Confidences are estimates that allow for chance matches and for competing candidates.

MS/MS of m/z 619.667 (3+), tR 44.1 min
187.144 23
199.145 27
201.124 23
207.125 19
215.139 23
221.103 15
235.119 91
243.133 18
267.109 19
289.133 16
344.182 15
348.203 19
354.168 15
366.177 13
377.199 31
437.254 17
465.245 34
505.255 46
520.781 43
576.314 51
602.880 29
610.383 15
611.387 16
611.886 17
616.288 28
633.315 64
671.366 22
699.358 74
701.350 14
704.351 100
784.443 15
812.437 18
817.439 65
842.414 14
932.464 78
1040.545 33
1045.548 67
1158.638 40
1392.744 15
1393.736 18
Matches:
1) VVEHPHILDIAQQAMR - about even
2) VVEHPHIIDIAQQAMR - about even
Leucine and isoleucine cannot be told apart here.
Measured neutral mass: 1855.979 Da
Peak labels, assuming the first: [(704.351, "y6"), (235.119, "int HP"), (932.464, "y8"), (699.358, "b6"), (1045.548, "y9"), (817.439, "y7"), (633.315, "y5"), (576.314, "int PHILD"), (505.255, "y4"), (520.781, "b9^2"), (1158.638, "y10"), (465.245, "b4"), (1040.545, "b9"), (377.199, "y3"), (616.288, "y5-17"), (199.145, "b2"), (671.366, "a6"), (348.203, "int PHI"), (207.125, "int HP-28"), (267.109, "int EH"), (1393.736, "y12 13C"), (812.437, "b7"), (437.254, "a4"), (289.133, "y2-17"), (1392.744, "y12"), (784.443, "a7"), (366.177, "int VEH")]

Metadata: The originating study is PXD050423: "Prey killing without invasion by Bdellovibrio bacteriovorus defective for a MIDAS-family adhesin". Digestion: trypsin. Run on Q Exactive, fragmented with HCD.